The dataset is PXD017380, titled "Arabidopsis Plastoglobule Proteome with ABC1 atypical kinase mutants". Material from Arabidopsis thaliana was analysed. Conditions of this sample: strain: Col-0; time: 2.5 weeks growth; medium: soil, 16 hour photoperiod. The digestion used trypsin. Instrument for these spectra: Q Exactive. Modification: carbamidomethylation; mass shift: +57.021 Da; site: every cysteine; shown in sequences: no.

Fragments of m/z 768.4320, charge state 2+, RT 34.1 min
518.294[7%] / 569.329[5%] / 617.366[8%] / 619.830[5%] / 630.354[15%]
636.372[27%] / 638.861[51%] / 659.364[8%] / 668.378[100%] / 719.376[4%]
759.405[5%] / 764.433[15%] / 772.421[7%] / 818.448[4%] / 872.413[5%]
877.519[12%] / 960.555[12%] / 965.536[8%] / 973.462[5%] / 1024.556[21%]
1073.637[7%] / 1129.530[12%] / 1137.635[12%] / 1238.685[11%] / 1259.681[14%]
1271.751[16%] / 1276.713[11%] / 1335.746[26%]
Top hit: SIPTIM(ox)IFVGGEKK
Probability correct: 0.99
Mods: oxidation on M6; Theoretical neutral mass: 1534.8429 Da; Precursor mass error: +4.3 ppm; Neutral mass: 1534.849 Da; Residues whose order the peaks leave open: S1-I2, G10-K14
Identified fragments:
ion	m/z
y5	518.29
y10(2+)	569.33
y6	617.37
y12-CH4SO(2+)	636.37
y12-H2O(2+)	659.36
y12(2+)	668.38
y7	764.43
b7	772.42
y8	877.52
y9-CH4SO	960.56
y9	1024.56
y10-CH4SO	1073.64
y10	1137.64
y11	1238.69
y12-CH4SO	1271.75
y12	1335.75